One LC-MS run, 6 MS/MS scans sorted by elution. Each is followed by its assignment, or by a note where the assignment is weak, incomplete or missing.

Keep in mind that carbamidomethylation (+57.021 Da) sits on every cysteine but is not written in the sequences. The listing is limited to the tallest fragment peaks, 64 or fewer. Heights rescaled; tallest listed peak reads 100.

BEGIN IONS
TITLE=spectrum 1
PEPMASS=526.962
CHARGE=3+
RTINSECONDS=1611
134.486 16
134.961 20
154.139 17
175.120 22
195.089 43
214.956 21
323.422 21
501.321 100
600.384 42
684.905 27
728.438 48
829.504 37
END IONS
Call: GHEQKGLTGAVGGVIR (90%)
Peaks accounted for:
175.12: y_1
195.09: b_2
501.32: y_5
600.38: y_6
728.44: y_8
829.50: y_9

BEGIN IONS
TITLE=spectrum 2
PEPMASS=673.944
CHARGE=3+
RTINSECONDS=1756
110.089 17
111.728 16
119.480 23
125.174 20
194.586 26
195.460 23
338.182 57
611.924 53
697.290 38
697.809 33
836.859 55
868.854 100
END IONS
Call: EGPPMDYRGGDGTSM(+15.99)DYR (60%); alternatively other (40%)
Peaks accounted for:
338.18: y_2
611.92: y_16^3
697.29: y_12^2
836.86: y_15-64^2
868.85: y_15^2

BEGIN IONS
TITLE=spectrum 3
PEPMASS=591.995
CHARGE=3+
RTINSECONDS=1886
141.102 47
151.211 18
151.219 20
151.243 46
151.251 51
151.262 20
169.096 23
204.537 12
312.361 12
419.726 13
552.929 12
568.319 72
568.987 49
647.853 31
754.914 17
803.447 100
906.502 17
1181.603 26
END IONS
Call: APPTLLSTSSGGKSTITR (90%)
Peaks accounted for:
141.10: a_2
169.10: b_2
568.32: y_17^3
647.85: y_13^2
754.91: y_15^2
803.45: y_16^2
906.50: y_9
1181.60: y_12

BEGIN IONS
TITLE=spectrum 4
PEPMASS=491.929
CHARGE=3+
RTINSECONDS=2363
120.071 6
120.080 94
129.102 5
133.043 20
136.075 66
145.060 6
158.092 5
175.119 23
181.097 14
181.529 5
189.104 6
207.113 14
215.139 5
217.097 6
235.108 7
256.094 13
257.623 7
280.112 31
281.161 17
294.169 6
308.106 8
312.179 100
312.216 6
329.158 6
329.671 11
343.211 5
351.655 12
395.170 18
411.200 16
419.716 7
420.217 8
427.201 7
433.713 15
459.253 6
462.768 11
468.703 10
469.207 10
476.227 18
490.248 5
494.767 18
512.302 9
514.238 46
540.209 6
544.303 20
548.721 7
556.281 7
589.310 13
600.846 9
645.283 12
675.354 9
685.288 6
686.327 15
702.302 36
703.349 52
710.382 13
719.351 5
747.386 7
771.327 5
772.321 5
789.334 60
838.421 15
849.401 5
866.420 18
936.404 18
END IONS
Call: GSEIVAGLEKM(+15.99)PAR (90%)
Peaks accounted for:
145.06: b_2
158.09: y_1-17
175.12: y_1
256.09: b_3-18
343.21: y_3
459.25: y_8^2
462.77: y_9-64^2
490.25: y_4
494.77: y_9^2
512.30: y_10-64^2
544.30: y_10^2
600.85: y_11^2
747.39: y_6
Apparently also in the isolation window: FGRDLNYCFSGMSDHR (4+, m/z 491.21): y_2 312.18, b_4 476.23, y_4 514.24, b_5 589.31, y_5 645.28, y_6 702.30, y_7 789.33, b_7 866.42, y_8 936.40

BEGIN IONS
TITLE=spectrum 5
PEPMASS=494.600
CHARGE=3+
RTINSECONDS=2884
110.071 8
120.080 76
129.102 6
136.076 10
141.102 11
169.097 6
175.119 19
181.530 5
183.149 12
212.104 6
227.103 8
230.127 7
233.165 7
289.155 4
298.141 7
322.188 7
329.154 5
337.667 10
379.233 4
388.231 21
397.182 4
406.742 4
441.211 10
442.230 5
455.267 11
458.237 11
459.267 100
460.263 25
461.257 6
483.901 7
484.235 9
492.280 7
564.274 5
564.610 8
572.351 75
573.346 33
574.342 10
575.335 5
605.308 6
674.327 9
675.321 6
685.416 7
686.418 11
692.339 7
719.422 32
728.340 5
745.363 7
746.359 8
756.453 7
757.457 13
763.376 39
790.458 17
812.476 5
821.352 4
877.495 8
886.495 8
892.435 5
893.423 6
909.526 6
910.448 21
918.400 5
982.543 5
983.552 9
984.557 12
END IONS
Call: KTNNFSAFLANVR (99%)
Peaks accounted for:
120.08: imm. F
175.12: y_1
337.67: b_6-18^2
388.23: y_3
441.21: b_4-17
458.24: b_4
459.27: y_4
572.35: y_5
605.31: b_5
674.33: b_6-18
675.32: b_6-17
692.34: b_6
719.42: y_6
745.36: b_7-18
746.36: b_7-17
763.38: b_7
790.46: y_7
877.50: y_8
892.44: b_8-18
893.42: b_8-17
910.45: b_8

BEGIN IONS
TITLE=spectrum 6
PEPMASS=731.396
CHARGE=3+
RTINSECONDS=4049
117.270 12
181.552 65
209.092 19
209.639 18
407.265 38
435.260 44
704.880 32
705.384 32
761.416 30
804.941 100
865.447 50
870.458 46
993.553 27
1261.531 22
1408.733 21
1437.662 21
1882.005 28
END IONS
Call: EPLLMSISTNLKNSFASALR (90%)
Peaks accounted for:
209.09: b_2-18
435.26: b_4-18
704.88: y_13^2
705.38: y_13^2 isotope
761.42: y_14^2
804.94: y_15^2
865.45: y_8
870.46: y_16^2
993.55: y_9
1408.73: y_13

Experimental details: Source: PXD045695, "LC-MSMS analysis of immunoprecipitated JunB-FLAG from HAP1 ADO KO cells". The material is from Homo sapiens. Recorded for this sample: strain: HAP1; material: cells; genotype: ADO knockout, transfected with JUNB-FLAG plasmid; health: chronic myelogenous leukemia derived cell line; treatment: non-targeting control siRNA; dose: 25 nM siRNA; medium: IMDM; extract: JUNB-FLAG immunoprecipitation (Flag-Trap), Arg-C digest. Measured on Orbitrap Eclipse (HCD).